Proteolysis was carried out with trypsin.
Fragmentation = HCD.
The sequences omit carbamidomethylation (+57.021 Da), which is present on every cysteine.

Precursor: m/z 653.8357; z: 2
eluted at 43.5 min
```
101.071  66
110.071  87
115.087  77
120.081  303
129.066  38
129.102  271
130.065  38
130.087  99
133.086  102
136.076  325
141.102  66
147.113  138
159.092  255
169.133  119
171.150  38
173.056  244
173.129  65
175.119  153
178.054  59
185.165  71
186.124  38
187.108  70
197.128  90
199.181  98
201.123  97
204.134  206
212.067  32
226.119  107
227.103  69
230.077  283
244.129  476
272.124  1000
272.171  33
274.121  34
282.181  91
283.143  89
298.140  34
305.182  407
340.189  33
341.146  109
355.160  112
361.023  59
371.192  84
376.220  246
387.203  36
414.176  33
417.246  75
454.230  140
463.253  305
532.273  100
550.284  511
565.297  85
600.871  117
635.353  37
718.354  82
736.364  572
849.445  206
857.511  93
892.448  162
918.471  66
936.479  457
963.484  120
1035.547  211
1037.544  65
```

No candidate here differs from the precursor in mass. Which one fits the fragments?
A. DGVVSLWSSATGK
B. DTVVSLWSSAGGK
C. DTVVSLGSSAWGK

A
The b and y ion matches total 13 for A, 3 for B and 3 for C.

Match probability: 0.99
Ion assignments:
- y1-H2O, 129.102
- y1-NH3, 130.087
- y1, 147.113
- Imm-W, 159.092
- b2, 173.056
- int(SL-CO), 173.129
- y2-H2O, 186.124
- y2-NH3, 187.108
- int(SL), 201.123
- y2, 204.134
- a3, 244.129
- b3, 272.124
- int(WS), 274.121
- y3, 305.182
- b4, 371.192
- y4, 376.220
- int(SLW), 387.203
- y5, 463.253
- y6-H2O, 532.273
- y6, 550.284
- y7-H2O, 718.354
- y7, 736.364
- y8, 849.445
- y9-H2O, 918.471
- y9, 936.479
- y10, 1035.547